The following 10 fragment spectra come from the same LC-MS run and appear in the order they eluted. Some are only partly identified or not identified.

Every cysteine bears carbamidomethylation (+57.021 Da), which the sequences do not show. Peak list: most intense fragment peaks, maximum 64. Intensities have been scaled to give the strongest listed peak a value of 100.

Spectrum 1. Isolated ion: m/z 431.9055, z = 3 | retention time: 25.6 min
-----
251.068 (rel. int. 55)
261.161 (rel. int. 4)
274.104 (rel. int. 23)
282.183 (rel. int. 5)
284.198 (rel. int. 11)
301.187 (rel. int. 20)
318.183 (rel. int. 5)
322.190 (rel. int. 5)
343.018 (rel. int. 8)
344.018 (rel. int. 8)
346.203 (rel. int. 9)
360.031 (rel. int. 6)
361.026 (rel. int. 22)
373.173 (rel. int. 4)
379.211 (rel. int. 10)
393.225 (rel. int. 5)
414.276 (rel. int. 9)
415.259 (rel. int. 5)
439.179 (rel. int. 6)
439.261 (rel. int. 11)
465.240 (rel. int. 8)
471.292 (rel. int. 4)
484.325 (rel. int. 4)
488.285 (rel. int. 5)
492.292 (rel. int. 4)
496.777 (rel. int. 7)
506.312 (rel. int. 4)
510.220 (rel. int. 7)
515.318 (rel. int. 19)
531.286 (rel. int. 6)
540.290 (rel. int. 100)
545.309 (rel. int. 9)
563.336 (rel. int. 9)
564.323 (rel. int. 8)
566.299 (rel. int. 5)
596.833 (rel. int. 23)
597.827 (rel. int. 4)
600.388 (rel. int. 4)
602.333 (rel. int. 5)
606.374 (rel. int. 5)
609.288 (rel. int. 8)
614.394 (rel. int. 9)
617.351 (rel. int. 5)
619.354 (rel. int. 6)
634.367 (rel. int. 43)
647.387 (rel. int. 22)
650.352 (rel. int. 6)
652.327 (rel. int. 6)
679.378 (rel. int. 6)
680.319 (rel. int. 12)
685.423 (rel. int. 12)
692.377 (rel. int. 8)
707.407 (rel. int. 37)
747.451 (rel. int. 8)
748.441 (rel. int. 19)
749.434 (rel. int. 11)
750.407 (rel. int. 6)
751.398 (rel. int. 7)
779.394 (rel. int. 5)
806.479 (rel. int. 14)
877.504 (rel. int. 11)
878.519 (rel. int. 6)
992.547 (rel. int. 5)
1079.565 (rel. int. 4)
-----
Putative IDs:
1. TLSDAVAVTLGPK + a sodium ion in place of a proton (+21.982 Da) (site open) [0.90]
Protein: Chaperonin GroEL 1 (groEL1, Q1D3Y5)
Matched peaks:
m/z 301.187: y3+
m/z 414.276: y4+
m/z 439.179: b4+
m/z 496.777: y10++
m/z 510.220: b5+
m/z 515.318: y5+
m/z 531.286: y11-H2O++
m/z 540.290: y11++
m/z 596.833: y12++
m/z 609.288: b6+
m/z 614.394: y6+
m/z 652.327: a7+
m/z 680.319: b7+
m/z 685.423: y7+
m/z 751.398: a8+
m/z 779.394: b8+
m/z 992.547: y10+
m/z 1079.565: y11+

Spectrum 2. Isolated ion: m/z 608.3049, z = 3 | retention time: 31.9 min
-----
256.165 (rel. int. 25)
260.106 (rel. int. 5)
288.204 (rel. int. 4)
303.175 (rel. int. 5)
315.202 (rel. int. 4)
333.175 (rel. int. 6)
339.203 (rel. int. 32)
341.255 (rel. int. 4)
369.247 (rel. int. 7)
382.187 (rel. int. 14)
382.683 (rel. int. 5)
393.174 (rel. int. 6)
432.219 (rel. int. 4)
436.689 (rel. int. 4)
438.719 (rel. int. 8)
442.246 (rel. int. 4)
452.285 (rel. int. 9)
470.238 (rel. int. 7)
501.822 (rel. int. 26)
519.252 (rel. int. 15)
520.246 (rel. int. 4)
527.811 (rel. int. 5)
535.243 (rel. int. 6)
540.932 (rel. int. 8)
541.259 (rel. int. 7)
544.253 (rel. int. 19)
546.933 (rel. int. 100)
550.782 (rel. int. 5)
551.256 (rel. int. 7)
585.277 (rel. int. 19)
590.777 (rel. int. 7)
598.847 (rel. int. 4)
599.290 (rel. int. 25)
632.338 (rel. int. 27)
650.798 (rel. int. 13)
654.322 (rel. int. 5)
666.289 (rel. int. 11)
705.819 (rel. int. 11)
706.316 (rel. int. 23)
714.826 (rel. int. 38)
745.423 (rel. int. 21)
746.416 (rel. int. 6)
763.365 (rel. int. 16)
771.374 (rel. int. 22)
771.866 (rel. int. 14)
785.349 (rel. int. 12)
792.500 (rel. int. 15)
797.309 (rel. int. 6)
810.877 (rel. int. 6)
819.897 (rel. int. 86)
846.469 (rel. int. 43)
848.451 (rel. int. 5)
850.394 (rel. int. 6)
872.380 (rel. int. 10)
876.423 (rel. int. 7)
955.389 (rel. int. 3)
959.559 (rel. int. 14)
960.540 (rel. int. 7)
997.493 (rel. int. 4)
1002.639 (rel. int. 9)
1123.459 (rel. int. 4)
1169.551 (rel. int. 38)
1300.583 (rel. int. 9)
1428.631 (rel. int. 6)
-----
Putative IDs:
1. AIPIQMPSLSPTMTEGK plus a sodium ion in place of a proton (+21.982 Da), site not determined [0.90]
Protein: Acetyltransferase component of pyruvate dehydrogenase complex (pdhC, Q1D8Y6)
Matched peaks:
m/z 339.203: int. PIQ
m/z 393.174: y7++
m/z 436.689: y8++
m/z 452.285: int. IPIQ
m/z 546.933: y15+++
m/z 585.277: y11++
m/z 650.798: y12++
m/z 654.322: int. PIQMPS
m/z 705.819: y13-H2O++
m/z 706.316: y13-NH3++
m/z 714.826: y13++
m/z 771.374: y14++
m/z 785.349: y7+
m/z 810.877: y15-H2O++
m/z 819.897: y15++
m/z 872.380: y8+
m/z 876.423: y16++
m/z 1169.551: y11+
m/z 1300.583: y12+
m/z 1428.631: y13+

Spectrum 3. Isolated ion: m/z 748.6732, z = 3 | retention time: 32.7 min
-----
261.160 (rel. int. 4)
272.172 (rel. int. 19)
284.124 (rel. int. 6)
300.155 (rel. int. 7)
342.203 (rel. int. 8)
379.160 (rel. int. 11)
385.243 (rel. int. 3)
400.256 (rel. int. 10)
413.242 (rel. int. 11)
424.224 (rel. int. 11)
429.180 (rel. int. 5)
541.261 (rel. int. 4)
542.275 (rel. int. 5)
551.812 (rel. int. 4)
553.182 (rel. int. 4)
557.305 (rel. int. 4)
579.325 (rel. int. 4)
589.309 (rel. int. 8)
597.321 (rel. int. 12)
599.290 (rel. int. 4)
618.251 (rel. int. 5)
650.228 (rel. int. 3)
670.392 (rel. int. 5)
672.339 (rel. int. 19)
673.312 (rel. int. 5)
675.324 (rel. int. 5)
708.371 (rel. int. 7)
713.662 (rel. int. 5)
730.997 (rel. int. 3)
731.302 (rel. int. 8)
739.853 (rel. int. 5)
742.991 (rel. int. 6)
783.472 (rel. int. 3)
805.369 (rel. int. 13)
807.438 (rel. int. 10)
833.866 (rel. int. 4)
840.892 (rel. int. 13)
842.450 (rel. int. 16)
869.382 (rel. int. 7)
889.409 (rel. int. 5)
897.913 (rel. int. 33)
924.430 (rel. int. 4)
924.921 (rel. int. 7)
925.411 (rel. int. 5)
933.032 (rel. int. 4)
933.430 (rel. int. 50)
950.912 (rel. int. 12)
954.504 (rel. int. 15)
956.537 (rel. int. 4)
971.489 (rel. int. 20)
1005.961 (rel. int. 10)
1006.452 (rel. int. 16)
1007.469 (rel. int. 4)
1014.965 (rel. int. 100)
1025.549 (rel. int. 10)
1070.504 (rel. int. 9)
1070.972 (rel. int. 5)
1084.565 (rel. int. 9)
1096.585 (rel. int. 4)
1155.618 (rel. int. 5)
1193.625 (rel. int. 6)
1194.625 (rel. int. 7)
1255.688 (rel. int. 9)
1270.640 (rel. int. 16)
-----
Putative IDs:
1. SQYANAMEGDALWQQLPVGK plus a calcium ion in place of two protons (+37.947 Da), site not determined [0.40]
2. anything else [0.60]
Matched peaks:
m/z 379.160: b3+
m/z 400.256: y4+
m/z 618.251: b6-NH3+
m/z 739.853: y13++
m/z 805.369: y14++
m/z 840.892: y15++
m/z 897.913: y16++
m/z 924.430: y17-H2O++
m/z 924.921: y17-NH3++
m/z 933.430: y17++
m/z 1005.961: y18-H2O++
m/z 1006.452: y18-NH3++
m/z 1014.965: y18++

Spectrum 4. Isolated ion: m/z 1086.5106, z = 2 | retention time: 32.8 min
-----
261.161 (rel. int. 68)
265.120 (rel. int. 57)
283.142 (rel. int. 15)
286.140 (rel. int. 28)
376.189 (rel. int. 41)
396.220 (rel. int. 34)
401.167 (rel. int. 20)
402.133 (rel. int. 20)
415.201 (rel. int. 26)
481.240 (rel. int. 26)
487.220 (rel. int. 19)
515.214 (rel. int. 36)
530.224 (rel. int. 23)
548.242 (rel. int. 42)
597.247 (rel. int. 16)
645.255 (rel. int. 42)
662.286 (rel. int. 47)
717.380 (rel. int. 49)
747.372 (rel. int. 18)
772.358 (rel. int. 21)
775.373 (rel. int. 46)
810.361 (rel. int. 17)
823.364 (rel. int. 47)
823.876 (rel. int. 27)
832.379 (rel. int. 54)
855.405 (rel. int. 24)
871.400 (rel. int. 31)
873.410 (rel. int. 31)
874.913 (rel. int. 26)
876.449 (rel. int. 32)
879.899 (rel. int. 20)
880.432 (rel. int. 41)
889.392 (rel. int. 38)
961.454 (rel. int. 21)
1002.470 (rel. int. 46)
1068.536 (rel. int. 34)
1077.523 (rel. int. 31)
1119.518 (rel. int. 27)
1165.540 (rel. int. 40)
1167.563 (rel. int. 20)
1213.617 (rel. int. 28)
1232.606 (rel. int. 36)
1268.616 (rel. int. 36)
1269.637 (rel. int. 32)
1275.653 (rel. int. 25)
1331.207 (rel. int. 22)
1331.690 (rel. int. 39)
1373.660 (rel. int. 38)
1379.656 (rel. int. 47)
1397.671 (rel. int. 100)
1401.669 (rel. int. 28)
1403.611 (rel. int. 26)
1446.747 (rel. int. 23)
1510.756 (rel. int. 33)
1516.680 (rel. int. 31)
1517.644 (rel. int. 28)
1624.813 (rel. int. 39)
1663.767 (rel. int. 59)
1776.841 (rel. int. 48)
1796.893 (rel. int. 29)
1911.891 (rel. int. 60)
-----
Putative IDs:
1. FLDGDNIETQYHETIYTL [0.99]
Calculated monoisotopic mass: 2171.0059 Da | Protein: diguanylate cyclase (MXAN_1525, Q1DC46)
Matched peaks:
m/z 261.161: b2+
m/z 265.120: int. YT
m/z 376.189: b3+
m/z 396.220: y3+
m/z 402.133: int. DGDN
m/z 415.201: b4-H2O+
m/z 530.224: b5-H2O+
m/z 548.242: b5+
m/z 645.255: b6-NH3+
m/z 662.286: b6+
m/z 747.372: y12-NH3++
m/z 775.373: b7+
m/z 823.364: b14-H2O++
m/z 823.876: b14-NH3++
m/z 832.379: b14++
m/z 876.449: y7+
m/z 879.899: b15-H2O++
m/z 961.454: b16-H2O++
m/z 1077.523: p-H2O++
m/z 1167.563: y9+
m/z 1268.616: y10+
m/z 1379.656: y11-H2O+
m/z 1397.671: y11+
m/z 1510.756: y12+
m/z 1624.813: y13+
m/z 1663.767: b14+
m/z 1776.841: b15+
m/z 1911.891: y16+

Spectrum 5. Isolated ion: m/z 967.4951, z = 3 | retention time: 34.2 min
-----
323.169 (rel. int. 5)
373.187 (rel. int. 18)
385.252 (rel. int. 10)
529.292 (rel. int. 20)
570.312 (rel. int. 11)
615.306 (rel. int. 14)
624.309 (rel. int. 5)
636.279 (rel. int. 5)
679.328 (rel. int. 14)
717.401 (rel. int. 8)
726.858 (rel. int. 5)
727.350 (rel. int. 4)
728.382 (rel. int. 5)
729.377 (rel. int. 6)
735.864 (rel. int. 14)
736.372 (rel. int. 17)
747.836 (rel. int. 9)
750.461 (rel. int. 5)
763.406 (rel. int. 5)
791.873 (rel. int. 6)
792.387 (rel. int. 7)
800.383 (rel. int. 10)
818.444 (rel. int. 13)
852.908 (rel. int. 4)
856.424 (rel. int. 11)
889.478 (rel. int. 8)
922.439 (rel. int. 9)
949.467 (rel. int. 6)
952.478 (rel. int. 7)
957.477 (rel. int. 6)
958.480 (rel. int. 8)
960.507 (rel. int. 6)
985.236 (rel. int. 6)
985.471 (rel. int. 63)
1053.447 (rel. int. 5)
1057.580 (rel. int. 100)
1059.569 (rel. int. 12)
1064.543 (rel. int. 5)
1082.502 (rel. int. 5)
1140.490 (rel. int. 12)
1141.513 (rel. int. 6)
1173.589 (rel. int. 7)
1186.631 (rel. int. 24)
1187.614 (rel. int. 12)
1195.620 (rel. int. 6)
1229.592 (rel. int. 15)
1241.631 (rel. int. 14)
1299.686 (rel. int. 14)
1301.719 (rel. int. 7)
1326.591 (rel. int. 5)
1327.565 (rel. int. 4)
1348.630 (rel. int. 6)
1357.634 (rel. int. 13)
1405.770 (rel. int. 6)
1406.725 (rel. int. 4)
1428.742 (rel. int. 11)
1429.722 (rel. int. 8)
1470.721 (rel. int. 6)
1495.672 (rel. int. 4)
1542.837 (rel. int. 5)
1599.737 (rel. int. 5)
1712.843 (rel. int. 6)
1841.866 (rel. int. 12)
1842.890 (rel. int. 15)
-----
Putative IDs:
1. RGQLDGTGAEPFQLELEPAATFGQPLR at M+2 [0.99]
Calculated monoisotopic mass: 2897.4672 Da | Protein: Prepilin-type N-terminal cleavage/methylation domain protein (MXAN_1367, Q1DCJ9)
Matched peaks:
m/z 373.187: int. PFQ
m/z 385.252: y3+
m/z 529.292: y10++
m/z 615.306: b12++
m/z 679.328: b13++
m/z 717.401: y6+
m/z 726.858: b14-H2O++
m/z 727.350: b14-NH3++
m/z 728.382: b7+
m/z 735.864: b14++
m/z 736.372: b14++ 13C
m/z 791.873: b15-NH3++
m/z 800.383: b15++
m/z 818.444: y7+
m/z 856.424: b9+
m/z 889.478: y8+
m/z 957.477: a10+
m/z 958.480: a10+ 13C
m/z 985.471: b10+
m/z 1057.580: y10+
m/z 1082.502: b11+
m/z 1186.631: y11+
m/z 1229.592: b12+
m/z 1299.686: y12+
m/z 1357.634: b13+
m/z 1428.742: y13+
m/z 1470.721: b14+
m/z 1712.843: b16+

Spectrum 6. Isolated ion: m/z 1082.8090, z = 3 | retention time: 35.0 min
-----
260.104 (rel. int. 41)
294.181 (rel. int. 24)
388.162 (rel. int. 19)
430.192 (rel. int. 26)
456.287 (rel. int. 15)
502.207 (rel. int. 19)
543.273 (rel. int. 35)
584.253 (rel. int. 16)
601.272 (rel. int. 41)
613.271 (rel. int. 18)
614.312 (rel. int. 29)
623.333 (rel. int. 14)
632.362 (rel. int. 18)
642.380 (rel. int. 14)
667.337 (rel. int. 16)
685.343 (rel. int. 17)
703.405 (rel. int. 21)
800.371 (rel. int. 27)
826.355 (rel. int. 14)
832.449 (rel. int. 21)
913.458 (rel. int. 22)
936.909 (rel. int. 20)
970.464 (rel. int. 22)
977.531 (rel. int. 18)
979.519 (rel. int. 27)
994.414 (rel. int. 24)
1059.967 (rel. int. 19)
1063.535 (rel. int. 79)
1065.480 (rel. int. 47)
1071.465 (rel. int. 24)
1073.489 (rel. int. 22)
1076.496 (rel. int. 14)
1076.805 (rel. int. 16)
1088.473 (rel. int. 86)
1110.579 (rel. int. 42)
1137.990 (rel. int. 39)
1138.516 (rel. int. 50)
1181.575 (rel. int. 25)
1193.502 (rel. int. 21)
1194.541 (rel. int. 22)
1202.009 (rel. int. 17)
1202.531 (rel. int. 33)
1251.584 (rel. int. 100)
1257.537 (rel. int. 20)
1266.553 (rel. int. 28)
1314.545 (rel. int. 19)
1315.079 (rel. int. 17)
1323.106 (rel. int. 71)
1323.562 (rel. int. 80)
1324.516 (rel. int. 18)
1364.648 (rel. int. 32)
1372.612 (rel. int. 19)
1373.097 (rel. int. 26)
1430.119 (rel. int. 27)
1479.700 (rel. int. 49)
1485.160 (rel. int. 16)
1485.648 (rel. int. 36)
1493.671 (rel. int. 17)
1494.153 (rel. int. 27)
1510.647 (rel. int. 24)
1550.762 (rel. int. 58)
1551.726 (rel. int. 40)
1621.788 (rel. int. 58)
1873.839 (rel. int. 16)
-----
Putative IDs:
1. MQQNVNQQ(+0.98)VGMDGGDEDFAAMFEASLKER [0.45]
2. MQQNVN(+0.98)QQVGMDGGDEDFAAMFEASLKER [0.30]
3. MQQNVNQ(+0.98)QVGMDGGDEDFAAMFEASLKER [0.25]
Localization is not certain.
Protein: Small ribosomal subunit protein bS1 (rpsA, Q1D5U8)
Matched peaks for the leading candidate:
m/z 260.104: b2+
m/z 388.162: b3+
m/z 502.207: b4+
m/z 584.253: b5-NH3+
m/z 601.272: b5+
m/z 632.362: y5+
m/z 703.405: y6+
m/z 826.355: b7-NH3+
m/z 832.449: y7+
m/z 936.909: y17++
m/z 979.519: y8+
m/z 994.414: y18++
m/z 1059.967: y19++
m/z 1071.465: b9+
m/z 1076.805: p-H2O+++
m/z 1088.473: y20++
m/z 1110.579: y9+
m/z 1137.990: y21++
m/z 1181.575: y10+
m/z 1193.502: y22-H2O++
m/z 1202.531: y22++
m/z 1257.537: y23-H2O++
m/z 1266.553: y23++
m/z 1314.545: y24-H2O++
m/z 1315.079: y24-NH3++
m/z 1323.562: y24++
m/z 1373.097: y25++
m/z 1430.119: y26++
m/z 1485.160: y27-H2O++
m/z 1485.648: y27-NH3++
m/z 1494.153: y27++

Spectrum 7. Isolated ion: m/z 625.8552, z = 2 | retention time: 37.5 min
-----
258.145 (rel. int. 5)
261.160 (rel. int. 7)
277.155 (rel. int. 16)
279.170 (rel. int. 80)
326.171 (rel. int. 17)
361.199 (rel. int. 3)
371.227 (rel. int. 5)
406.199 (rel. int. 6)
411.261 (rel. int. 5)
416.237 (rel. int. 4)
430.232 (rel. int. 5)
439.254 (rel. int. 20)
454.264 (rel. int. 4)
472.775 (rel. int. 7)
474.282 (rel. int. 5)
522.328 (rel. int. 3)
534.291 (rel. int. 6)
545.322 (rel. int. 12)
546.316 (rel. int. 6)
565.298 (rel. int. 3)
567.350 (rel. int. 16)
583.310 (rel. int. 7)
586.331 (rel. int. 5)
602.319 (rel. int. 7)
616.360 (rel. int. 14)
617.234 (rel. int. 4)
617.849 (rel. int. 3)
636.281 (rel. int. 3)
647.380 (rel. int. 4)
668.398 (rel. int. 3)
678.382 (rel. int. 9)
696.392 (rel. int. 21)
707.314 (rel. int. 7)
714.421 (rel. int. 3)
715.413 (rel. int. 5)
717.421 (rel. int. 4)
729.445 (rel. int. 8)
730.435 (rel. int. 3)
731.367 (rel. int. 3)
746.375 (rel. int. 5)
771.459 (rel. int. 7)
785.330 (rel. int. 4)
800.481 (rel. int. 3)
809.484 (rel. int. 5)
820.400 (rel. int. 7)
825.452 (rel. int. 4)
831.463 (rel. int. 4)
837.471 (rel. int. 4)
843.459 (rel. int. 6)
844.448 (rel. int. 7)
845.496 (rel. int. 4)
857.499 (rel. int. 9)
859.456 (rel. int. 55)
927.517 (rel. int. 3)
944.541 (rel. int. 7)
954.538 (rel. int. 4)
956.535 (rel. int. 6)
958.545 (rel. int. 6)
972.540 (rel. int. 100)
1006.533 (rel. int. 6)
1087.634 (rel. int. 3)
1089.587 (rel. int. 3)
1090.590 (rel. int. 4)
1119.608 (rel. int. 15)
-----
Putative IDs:
1. YLEKPDLLFL [0.99]
Calculated monoisotopic mass: 1249.6958 Da | Protein: Dihydrolipoamide acetyltransferase component of pyruvate dehydrogenase complex (MXAN_4217, Q1D4N1)
Matched peaks:
m/z 258.145: int. EK
m/z 261.160: y2-H2O+
m/z 277.155: b2+
m/z 279.170: y2+
m/z 326.171: int. PDL
m/z 371.227: int. LEK
m/z 406.199: b3+
m/z 430.232: b7++
m/z 439.254: int. PDLL
m/z 454.264: int. KPDL
m/z 534.291: b4+
m/z 717.421: y6+
m/z 746.375: b6+
m/z 831.463: a7+
m/z 859.456: b7+
m/z 944.541: a8+
m/z 954.538: b8-H2O+
m/z 956.535: y8-H2O+
m/z 972.540: b8+
m/z 1087.634: y9+
m/z 1119.608: b9+

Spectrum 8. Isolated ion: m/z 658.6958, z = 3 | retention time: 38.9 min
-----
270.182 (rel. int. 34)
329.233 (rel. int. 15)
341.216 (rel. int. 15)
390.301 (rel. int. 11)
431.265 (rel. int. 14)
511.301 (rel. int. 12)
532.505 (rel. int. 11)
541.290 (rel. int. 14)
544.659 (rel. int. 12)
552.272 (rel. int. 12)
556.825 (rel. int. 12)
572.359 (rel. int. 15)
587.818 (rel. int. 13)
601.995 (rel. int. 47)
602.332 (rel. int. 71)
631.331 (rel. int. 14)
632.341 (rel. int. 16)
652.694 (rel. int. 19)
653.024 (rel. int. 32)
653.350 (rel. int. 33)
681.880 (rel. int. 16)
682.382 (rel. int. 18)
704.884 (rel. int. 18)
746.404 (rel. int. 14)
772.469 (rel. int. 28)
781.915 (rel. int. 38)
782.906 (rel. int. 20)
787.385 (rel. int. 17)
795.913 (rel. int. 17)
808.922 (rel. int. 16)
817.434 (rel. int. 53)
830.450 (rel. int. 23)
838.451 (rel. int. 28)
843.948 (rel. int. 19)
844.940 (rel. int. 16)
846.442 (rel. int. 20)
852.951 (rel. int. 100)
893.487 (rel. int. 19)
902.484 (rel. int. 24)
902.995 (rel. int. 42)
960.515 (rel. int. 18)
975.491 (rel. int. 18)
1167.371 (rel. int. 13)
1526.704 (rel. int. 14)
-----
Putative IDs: unassigned

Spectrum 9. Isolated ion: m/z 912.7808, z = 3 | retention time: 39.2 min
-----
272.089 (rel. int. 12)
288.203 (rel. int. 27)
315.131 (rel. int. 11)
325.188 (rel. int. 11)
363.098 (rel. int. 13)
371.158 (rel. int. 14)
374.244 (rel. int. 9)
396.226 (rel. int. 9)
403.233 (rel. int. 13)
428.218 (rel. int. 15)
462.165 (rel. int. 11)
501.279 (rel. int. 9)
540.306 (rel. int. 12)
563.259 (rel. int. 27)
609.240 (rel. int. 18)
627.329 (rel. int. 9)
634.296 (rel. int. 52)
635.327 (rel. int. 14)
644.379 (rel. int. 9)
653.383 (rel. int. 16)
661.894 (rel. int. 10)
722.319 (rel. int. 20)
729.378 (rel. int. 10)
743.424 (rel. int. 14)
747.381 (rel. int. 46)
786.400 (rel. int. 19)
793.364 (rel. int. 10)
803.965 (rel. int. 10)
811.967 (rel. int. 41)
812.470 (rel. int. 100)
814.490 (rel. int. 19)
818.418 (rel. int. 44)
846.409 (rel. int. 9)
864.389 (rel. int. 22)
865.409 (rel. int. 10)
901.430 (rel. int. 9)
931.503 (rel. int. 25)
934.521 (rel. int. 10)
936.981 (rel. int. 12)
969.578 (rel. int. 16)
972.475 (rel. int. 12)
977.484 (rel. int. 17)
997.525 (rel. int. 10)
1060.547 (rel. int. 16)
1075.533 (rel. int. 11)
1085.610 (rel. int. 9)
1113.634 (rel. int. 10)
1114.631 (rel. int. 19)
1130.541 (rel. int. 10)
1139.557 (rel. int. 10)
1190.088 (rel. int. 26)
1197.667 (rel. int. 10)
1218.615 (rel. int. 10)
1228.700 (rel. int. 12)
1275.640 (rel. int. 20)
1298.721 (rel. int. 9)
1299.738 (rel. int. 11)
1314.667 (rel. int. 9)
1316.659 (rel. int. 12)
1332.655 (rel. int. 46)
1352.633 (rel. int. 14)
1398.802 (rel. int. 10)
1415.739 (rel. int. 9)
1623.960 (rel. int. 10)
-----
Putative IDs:
1. SDCVFIAAIN(+0.98)GAALGGGTELALACDLR [0.90]
Calculated monoisotopic mass: 2735.3259 Da | Protein: Enoyl-CoA hydratase (HNV28_13080, A0A7Y4HFJ1)
Matched peaks:
m/z 288.203: y2+
m/z 315.131: int. N(+0.98)GAA
m/z 363.098: b3+
m/z 403.233: y3+
m/z 462.165: b4+
m/z 563.259: y4+
m/z 609.240: b5+
m/z 634.296: y5+
m/z 722.319: b6+
m/z 729.378: y6-H2O+
m/z 747.381: y6+
m/z 793.364: b7+
m/z 818.418: y7+
m/z 864.389: b8+
m/z 931.503: y8+
m/z 936.981: y19++
m/z 977.484: b9+
m/z 1060.547: y9+
m/z 1218.615: y11+
m/z 1275.640: y12+
m/z 1316.659: y26-NH3++
m/z 1332.655: y13+

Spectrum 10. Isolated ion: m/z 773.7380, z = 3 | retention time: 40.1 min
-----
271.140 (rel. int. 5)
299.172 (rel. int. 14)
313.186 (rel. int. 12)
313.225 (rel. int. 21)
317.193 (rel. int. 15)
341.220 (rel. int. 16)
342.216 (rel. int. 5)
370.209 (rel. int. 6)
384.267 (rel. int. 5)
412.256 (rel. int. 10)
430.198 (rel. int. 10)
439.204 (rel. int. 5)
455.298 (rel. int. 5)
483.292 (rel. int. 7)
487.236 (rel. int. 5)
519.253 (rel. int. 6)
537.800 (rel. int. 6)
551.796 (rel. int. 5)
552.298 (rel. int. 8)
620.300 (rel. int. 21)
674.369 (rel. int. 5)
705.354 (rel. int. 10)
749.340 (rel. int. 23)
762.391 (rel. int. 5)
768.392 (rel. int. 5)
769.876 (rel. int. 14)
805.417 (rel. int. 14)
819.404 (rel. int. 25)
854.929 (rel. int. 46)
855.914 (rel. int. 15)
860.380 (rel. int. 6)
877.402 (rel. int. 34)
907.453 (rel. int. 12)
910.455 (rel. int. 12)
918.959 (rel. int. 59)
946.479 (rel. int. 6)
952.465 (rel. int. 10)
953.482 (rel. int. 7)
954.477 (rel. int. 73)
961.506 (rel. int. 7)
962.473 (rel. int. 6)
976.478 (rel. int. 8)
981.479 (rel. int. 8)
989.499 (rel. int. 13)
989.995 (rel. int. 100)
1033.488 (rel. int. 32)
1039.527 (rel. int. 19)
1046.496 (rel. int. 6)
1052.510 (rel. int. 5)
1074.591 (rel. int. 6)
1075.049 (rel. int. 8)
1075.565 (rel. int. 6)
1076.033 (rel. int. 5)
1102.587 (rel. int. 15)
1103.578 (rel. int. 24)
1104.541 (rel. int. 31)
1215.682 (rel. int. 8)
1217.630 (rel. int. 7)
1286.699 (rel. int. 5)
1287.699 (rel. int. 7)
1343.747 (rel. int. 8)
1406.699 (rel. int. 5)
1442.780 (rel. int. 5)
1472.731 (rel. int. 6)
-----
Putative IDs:
1. LGAVAAQAVEGILAGVQETSDAAR with a sodium ion in place of a proton (+21.982 Da); the site is not settled [0.90]
Matched peaks:
m/z 271.140: int. AAQ
m/z 299.172: int. QAV
m/z 313.186: int. AVAA
m/z 313.225: a4+
m/z 317.193: y3+
m/z 341.220: b4+
m/z 370.209: int. VAAQ
m/z 412.256: b5+
m/z 430.198: y8-H2O++
m/z 439.204: y8++
m/z 455.298: a6+
m/z 483.292: b6+
m/z 519.253: y5+
m/z 620.300: y6+
m/z 749.340: y7+
m/z 769.876: y15++
m/z 819.404: y16++
m/z 854.929: y17++
m/z 860.380: y8-NH3+
m/z 877.402: y8+
m/z 910.455: y18-NH3++
m/z 918.959: y18++
m/z 954.477: y19++
m/z 961.506: a11+
m/z 976.478: y9+
m/z 981.479: y20-NH3++
m/z 989.499: b11+
m/z 989.995: y20++
m/z 1033.488: y10+
m/z 1039.527: y21++
m/z 1074.591: a12+
m/z 1075.049: y22++
m/z 1102.587: b12+
m/z 1103.578: y23++
m/z 1104.541: y11+
m/z 1215.682: b13+
m/z 1217.630: y12+
m/z 1286.699: b14+
m/z 1287.699: b14+ 13C
m/z 1343.747: b15+
m/z 1442.780: b16+

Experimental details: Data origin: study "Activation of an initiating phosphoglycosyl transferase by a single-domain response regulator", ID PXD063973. Organism: Myxococcus xanthus DK 1622. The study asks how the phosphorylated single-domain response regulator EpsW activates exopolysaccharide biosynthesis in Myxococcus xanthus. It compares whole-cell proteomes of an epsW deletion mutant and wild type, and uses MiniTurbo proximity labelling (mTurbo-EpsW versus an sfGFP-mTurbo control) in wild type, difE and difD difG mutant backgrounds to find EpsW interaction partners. Conditions of this sample: strain: DK1622 background; material: cells. The protease here was trypsin. Tandem mass spectra were obtained on Orbitrap Exploris 480 by means of HCD fragmentation.